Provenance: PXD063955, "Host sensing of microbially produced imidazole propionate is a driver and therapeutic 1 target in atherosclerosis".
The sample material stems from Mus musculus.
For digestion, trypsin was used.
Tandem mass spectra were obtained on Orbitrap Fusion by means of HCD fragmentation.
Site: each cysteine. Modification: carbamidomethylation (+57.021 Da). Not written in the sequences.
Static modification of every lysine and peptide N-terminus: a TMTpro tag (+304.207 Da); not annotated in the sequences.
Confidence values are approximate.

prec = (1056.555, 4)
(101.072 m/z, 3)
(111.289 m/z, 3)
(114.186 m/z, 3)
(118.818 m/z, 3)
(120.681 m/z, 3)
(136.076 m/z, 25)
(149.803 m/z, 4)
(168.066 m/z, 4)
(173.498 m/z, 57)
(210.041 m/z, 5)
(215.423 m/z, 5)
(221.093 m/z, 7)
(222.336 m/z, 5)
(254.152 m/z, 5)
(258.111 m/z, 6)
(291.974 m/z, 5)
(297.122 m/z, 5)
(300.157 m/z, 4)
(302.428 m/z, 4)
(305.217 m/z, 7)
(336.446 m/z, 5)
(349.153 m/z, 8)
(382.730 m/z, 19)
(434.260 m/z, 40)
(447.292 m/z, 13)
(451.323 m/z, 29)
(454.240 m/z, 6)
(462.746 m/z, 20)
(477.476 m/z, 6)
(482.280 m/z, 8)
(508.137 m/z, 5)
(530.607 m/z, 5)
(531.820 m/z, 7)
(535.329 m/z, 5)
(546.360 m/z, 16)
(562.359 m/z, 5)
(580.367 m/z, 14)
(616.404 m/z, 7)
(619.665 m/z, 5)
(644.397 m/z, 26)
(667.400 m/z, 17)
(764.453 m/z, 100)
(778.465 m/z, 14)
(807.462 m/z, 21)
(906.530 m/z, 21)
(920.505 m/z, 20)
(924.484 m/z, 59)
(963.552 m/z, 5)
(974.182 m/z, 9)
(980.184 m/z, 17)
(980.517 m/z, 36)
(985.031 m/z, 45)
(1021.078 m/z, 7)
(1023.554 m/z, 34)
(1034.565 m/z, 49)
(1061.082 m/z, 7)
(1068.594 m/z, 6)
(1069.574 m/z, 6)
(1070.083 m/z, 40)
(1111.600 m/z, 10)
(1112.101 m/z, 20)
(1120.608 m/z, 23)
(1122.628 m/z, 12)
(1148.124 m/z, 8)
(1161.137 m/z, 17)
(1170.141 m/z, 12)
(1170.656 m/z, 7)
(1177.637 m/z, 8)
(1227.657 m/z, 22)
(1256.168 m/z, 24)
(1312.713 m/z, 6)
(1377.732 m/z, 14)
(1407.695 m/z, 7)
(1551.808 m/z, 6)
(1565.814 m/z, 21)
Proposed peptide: EPLYVGVDDDKEVATVDGLEQGYVVCPSEK [confident, 99%]
Chemical formula: C168[13C]21H299N37[15N]6O62S; Share of listed intensity explained: 69%; Bonds covered: 22 of 29; Source protein: ATP-dependent RNA helicase DDX18 (Ddx18, Q8K363); Residues: 372-401; Species: Mus musculus; Measured neutral mass: 4222.191 Da; Residues the ladder does not order: P2-L3, V7-D10, E20-Y23
Identified fragments: {"101.072": "imm. Q", "136.076": "imm. Y", "221.093": "internal-GY", "258.111": "internal-EQ", "300.157": "internal-EVA", "305.217": "whole tag", "349.153": "internal-QGY", "382.730": "y4(2+)", "434.260": "b1", "451.323": "y1", "462.746": "y5(2+)", "562.359": "y2-H2O", "580.367": "y2", "616.404": "a3", "644.397": "b3", "667.400": "y3", "764.453": "y4", "807.462": "b4", "906.530": "b5", "920.505": "b11(2+)", "924.484": "y5", "963.552": "b6", "985.031": "b12(2+)", "1023.554": "y6", "1034.565": "b13(2+)", "1061.082": "b14-H2O(2+)", "1070.083": "b14(2+)", "1111.600": "b15-H2O(2+)", "1112.101": "b15-NH3(2+)", "1120.608": "b15(2+)", "1122.628": "y7", "1161.137": "b16-H2O(2+)", "1170.141": "b16(2+)", "1227.657": "b17(2+)", "1256.168": "b18(2+)", "1312.713": "b19(2+)", "1407.695": "b10"}